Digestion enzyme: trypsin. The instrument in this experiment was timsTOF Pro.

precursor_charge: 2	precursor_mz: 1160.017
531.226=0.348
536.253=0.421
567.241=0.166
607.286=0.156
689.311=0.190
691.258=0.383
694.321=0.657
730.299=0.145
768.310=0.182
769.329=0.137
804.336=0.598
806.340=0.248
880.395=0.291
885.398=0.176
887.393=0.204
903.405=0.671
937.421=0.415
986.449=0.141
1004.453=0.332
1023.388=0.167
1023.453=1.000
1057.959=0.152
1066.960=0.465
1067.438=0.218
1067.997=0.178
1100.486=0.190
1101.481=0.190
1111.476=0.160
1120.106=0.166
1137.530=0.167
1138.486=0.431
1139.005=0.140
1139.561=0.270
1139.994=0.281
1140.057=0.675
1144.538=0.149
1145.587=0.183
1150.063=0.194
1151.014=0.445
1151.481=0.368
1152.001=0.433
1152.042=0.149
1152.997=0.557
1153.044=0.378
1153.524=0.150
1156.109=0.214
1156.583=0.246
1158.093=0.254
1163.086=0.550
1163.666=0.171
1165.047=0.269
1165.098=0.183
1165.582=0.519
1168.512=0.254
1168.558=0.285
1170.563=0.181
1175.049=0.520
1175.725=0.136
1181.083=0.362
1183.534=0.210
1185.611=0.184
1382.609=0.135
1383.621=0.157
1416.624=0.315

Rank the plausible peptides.
VSSPC(cam)C(cam)IVTSQYGWSATMER
Posterior probability: 0.99

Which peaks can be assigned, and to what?
b(5): 531.226
y(4): 536.253
y(5): 607.286
b(6): 691.258
y(6): 694.321
b(7): 804.336
y(7): 880.395
b(8)-H2O: 885.398
b(8): 903.405
y(8): 937.421
b(9)-H2O: 986.449
b(9): 1004.453
y(17)(2+): 1023.453
y(18)-H2O(2+): 1057.959
y(18)(2+): 1066.960
y(9): 1100.486
y(19)-H2O(2+): 1101.481
prec-H2O(2+): 1151.014
prec-NH3(2+): 1151.481
b(12): 1382.609
b(12) isotope: 1383.621
y(12): 1416.624

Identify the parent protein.
Hsp82 (B3G402), residues 587 to 606 (shared; other genes: 10).